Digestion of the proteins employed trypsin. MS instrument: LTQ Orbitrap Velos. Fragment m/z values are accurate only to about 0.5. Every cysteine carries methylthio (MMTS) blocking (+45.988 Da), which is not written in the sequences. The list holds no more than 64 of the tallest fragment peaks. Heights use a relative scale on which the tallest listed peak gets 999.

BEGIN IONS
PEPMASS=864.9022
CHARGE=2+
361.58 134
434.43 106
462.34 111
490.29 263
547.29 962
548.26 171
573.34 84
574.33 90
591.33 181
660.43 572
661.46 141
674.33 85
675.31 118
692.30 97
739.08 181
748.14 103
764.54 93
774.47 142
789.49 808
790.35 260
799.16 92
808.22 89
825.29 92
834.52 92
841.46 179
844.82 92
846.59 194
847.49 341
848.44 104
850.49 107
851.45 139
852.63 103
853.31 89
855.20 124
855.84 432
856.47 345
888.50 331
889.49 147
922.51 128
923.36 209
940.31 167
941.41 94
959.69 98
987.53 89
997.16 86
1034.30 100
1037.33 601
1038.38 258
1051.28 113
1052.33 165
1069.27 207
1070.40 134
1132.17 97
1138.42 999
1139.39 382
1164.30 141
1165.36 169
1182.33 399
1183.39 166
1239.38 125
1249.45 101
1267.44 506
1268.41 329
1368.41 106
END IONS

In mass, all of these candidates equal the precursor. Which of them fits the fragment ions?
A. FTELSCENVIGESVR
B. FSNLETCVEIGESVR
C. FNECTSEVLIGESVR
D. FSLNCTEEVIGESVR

FSNLETCVEIGESVR (B).

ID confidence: confident
Annotation:
| m/z | ion |
|---|---|
| 462.34 | b4 |
| 490.29 | y4 |
| 547.29 | y5 |
| 548.26 | y5+i |
| 573.34 | b5-H2O |
| 574.33 | b5-NH3 |
| 591.33 | b5 |
| 660.43 | y6 |
| 661.46 | y6+i |
| 674.33 | b6-H2O |
| 675.31 | b6-NH3 |
| 692.30 | b6 |
| 748.14 | y13^2 |
| 789.49 | y7 |
| 790.35 | y7+i |
| 841.46 | b7 |
| 855.84 | parent-H2O^2 |
| 888.50 | y8 |
| 889.49 | y8+i |
| 922.51 | b8-H2O |
| 923.36 | b8-NH3 |
| 940.31 | b8 |
| 941.41 | b8+i |
| 1037.33 | y9 |
| 1038.38 | y9+i |
| 1051.28 | b9-H2O |
| 1052.33 | b9-NH3 |
| 1069.27 | b9 |
| 1070.40 | b9+i |
| 1138.42 | y10 |
| 1139.39 | y10+i |
| 1182.33 | b10 |
| 1183.39 | b10+i |
| 1239.38 | b11 |
| 1267.44 | y11 |
| 1268.41 | y11+i |
| 1368.41 | b12 |